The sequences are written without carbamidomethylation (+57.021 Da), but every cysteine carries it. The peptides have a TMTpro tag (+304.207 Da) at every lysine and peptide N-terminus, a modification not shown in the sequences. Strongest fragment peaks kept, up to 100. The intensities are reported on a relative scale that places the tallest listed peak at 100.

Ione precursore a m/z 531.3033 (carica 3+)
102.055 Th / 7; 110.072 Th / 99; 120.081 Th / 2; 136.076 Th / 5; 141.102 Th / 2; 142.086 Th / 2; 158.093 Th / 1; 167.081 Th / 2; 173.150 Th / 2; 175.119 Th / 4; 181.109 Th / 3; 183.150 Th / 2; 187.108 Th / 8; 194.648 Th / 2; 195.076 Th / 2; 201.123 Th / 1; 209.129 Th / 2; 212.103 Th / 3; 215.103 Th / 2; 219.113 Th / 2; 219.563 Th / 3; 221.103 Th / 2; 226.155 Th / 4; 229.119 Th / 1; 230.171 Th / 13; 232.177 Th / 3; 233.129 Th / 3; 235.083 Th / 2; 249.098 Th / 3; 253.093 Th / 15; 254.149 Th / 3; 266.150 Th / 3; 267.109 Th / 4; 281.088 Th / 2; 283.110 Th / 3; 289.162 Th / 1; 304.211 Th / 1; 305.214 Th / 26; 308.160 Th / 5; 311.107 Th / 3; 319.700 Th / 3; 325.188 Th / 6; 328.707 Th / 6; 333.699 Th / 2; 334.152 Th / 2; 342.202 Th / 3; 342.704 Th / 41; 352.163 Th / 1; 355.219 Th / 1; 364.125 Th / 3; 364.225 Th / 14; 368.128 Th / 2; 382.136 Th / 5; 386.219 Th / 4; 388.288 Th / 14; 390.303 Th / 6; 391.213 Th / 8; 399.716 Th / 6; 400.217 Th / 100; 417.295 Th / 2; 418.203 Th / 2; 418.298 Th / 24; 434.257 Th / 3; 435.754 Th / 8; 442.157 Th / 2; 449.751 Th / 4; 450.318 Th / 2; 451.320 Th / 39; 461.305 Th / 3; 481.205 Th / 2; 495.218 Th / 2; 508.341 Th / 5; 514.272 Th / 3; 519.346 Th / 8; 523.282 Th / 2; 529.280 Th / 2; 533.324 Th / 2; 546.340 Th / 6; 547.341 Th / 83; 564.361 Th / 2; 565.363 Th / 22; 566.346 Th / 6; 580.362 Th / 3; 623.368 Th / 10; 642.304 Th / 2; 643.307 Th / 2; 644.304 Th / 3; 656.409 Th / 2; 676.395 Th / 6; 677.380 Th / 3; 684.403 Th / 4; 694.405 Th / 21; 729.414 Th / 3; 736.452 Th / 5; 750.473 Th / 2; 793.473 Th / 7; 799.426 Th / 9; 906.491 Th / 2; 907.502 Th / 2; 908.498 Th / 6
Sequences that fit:
1. LEHDVENK, 0.99
Modified residues: only the fixed ones | Elemental formula: C57[13C]14H116N14[15N]4O22 | Precursor mass error: +1.1 ppm | Explained intensity: 72% | Backbone bonds with an ion: 7 of 7 | Order not shown by the fragments: none
Annotation:
102.055 imm(E)
110.072 imm(H)
187.108 int(DV-CO)
201.123 int(VE-CO)
215.103 int(DV)
229.119 int(VE)
249.098 int(EH-H2O)
253.093 int(HD)
267.109 int(EH)
305.214 intact tag
333.699 b3-H2O 2+
342.704 b3 2+
352.163 int(HDV)
364.125 int(EHD-H2O)
382.136 int(EHD)
390.303 a1
391.213 b4-H2O 2+
400.217 b4 2+
418.298 b1
449.751 b5 2+
451.320 y1
481.205 int(EHDV)
514.272 b6 2+
519.346 a2
523.282 y6 2+
547.341 b2
565.363 y2
656.409 a3
676.395 y3-H2O
677.380 y3-NH3
684.403 b3
694.405 y3
793.473 y4
799.426 b4
908.498 y5

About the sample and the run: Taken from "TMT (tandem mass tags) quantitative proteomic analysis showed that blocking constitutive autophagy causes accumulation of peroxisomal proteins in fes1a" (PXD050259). Sample species: Arabidopsis thaliana. Sample conditions: material: seedlings; medium: MS solid medium. Proteolysis: trypsin. Instrument used: Q Exactive HF. Fragmentation used: HCD.